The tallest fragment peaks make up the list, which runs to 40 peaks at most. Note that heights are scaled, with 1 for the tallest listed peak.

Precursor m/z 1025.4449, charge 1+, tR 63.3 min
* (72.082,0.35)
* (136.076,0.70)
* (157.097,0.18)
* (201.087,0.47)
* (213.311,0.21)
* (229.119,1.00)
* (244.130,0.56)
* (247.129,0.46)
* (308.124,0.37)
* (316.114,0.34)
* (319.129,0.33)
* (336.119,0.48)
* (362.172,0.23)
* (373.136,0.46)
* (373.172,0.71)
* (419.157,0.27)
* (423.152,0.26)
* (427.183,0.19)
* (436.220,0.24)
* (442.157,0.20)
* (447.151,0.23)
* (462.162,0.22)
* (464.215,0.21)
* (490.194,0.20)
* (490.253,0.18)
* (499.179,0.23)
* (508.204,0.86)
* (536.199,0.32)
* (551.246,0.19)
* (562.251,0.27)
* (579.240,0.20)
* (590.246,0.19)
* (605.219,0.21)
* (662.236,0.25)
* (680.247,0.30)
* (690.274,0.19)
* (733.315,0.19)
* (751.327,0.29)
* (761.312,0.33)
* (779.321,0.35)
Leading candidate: AEDGYSGVEV
Confidence: confident, 99%
Competing matches: n/a
Mods: none
Monoisotopic mass: 1024.4349 Da
Precursor mass error: +2.6 ppm
Explained intensity: 69%
Bonds covered: 6 of 9
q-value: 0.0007
Protein match: Small ribosomal subunit protein uS3 (RPS3, P23396)
Protein positions: 30-39
Observed mass: 1024.438 Da
Stretches of unproven order: A1-E2, S6-G7, E9-V10
Ions assigned:
mz,ion
229.119,y2-H2O
508.204,a5
373.172,int SGVE
136.076,imm. Y
244.130,int SGV
336.119,int DGY
201.087,b2
373.136,b4
247.129,y2
308.124,int GYS
72.082,imm. V
779.321,b8
316.114,b3
761.312,b8-H2O
536.199,b5
680.247,b7
751.327,a8
423.152,int DGYS
662.236,b7-H2O
605.219,b6-H2O
490.253,y5

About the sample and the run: In terms of species, the sample is from Homo sapiens. Conditions of this sample: strain: HAP1; material: cultured cells; extract: HLA class I immunopeptides (W6/32 immunoprecipitation). The peptides under study were measured in the absence of a protease digestion step. Recorded with HCD fragmentation (instrument: Q Exactive HF).